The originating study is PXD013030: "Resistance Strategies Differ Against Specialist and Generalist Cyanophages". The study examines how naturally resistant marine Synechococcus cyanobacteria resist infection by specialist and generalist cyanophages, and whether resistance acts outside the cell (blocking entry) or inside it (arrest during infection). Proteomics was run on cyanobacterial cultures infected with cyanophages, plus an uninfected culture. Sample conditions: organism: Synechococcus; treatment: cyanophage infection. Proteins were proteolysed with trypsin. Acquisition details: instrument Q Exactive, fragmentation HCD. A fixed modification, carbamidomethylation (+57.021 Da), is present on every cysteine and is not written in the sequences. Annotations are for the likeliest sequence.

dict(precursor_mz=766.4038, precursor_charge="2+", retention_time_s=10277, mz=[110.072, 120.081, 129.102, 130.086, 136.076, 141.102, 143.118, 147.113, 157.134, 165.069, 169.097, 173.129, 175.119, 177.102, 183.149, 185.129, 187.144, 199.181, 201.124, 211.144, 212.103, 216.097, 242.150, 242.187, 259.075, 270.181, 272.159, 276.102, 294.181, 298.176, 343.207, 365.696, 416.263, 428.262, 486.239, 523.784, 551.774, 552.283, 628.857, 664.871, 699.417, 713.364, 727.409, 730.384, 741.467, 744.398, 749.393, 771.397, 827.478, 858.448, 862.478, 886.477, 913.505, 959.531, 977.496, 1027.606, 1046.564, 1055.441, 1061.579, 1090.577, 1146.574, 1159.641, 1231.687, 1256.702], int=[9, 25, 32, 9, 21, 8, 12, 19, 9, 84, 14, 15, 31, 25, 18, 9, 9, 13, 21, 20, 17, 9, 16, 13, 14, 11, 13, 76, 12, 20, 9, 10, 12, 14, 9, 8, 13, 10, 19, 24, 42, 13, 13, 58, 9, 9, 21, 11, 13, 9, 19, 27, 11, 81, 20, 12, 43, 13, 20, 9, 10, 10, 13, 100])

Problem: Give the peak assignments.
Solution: {"1256.70": "y(11)", "959.53": "y(8)", "276.10": "b(2)", "1046.56": "y(9)", "175.12": "y(1)", "120.08": "imm F", "298.18": "internal PLS", "862.48": "y(7)", "628.86": "y(11)++", "212.10": "b(2)-CH4SO", "259.08": "b(2)-NH3", "416.26": "y(3)", "1159.64": "y(10)", "486.24": "b(4)", "523.78": "y(9)++"}

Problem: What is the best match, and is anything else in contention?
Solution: {"M(ox)QPLSPAFIDQLR": "99%"}

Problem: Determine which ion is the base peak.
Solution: It is y(11) at m/z 1256.702: the last 11 residues (PLSPAFIDQLR), charge 1+.